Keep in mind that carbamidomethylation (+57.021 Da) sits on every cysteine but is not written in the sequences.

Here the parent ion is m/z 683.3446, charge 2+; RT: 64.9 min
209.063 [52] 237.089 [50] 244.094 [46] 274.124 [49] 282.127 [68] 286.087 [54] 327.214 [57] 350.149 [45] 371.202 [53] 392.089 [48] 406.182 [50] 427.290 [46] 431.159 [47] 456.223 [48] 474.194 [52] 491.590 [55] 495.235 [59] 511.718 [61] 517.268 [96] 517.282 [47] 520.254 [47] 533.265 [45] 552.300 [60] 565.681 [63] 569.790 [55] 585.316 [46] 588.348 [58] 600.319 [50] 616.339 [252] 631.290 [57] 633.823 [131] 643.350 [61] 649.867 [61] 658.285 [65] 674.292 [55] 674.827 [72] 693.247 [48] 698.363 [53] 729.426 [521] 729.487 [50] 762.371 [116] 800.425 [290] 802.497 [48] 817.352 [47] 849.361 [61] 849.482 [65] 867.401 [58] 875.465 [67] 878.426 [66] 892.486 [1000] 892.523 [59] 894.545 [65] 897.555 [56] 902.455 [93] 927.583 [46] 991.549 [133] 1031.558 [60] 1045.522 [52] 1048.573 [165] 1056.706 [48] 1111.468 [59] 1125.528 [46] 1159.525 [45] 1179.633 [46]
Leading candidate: ADMGVYLVEVNR
How sure: 0.99
Could also be: nothing close
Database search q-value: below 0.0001
Protein: Ig-like domain-containing protein (A0A8C9Z7D5)
Residues: 94-105
Neutral mass: 1364.675 Da
Order not shown by the fragments: A1-D2, E9-R12
Interpreted peaks: y3-NH3 = 371.202; b5 = 474.194; y4 = 517.268; y5 = 616.339; prec-NH3^2+ = 674.827; y6 = 729.426; y7-NH3 = 875.465; y7 = 892.486; y8 = 991.549; y9-NH3 = 1031.558; y9 = 1048.573; y10 = 1179.633

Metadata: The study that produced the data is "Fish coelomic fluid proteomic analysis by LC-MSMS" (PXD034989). Digestion was done with trypsin. The mass spectrometer was timsTOF Pro.